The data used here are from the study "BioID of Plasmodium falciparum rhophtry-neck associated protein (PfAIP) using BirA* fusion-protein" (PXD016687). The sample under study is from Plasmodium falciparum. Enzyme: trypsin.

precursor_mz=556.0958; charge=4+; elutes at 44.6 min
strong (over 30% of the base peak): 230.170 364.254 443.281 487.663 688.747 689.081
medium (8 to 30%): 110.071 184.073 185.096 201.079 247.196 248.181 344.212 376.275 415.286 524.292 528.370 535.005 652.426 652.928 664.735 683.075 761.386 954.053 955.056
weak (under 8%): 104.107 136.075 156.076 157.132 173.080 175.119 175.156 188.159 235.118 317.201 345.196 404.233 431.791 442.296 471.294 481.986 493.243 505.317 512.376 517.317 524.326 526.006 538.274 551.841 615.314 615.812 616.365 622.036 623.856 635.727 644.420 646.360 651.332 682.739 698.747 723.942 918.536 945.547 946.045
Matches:
#1 [TMT6plex]-SSLEDQK[TMT6plex]IK[TMT6plex]EK[TMT6plex] - 99%
Elemental formula: C87[13C]16H177N19[15N]4O29
Mass error: +1.8 ppm
Cleavages seen: 9 of 10
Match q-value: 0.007
Fragment annotation:
376.275: y1
505.317: y2
431.791: y3^2
487.663: y6^3
526.006: y7^3
635.727: y10^3
317.201: b1
404.233: b2
517.317: b3
646.360: b4
761.386: b5
623.856: b7^2
551.841: prec-NH3^4
230.170: intact tag